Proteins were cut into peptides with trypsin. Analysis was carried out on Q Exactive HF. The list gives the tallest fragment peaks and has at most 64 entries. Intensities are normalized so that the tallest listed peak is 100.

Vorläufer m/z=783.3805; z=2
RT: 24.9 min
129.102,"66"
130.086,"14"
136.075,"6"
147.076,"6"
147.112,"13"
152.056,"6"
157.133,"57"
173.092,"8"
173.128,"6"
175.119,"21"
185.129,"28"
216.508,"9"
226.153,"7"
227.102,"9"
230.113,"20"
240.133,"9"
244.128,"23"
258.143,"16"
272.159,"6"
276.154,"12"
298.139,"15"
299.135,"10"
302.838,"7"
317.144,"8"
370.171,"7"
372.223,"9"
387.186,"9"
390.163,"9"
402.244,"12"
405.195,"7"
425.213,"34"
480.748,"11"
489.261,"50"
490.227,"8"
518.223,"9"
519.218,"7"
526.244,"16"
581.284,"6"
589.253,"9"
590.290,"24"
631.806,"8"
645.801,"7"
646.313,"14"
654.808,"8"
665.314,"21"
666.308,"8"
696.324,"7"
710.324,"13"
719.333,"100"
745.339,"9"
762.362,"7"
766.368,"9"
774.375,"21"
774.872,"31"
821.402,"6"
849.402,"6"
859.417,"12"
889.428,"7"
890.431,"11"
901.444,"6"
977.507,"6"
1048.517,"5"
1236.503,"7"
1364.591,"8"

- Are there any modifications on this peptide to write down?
  Negative.

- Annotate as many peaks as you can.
  y1-H2O 129.102, a2 157.133, y7++ 489.261, precursor-NH3++ 774.872, b2 185.129, y9++ 590.290, y5 665.314, precursor-H2O++ 774.375, y2-H2O 258.143, y1-NH3 130.086, b12++ 710.324, y1 147.112, y2 276.154, y7-NH3++ 480.748, b4 387.186, internal-PYE 390.163, b6 589.253, b7 745.339, y11-NH3 1364.591, b11++ 645.801, y3 405.195, b8 901.444, imm Y 136.075, y7 977.507, y6 821.402, b10++ 581.284, b3 272.159

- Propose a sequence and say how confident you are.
  ALSDSDRRPYEEK (high)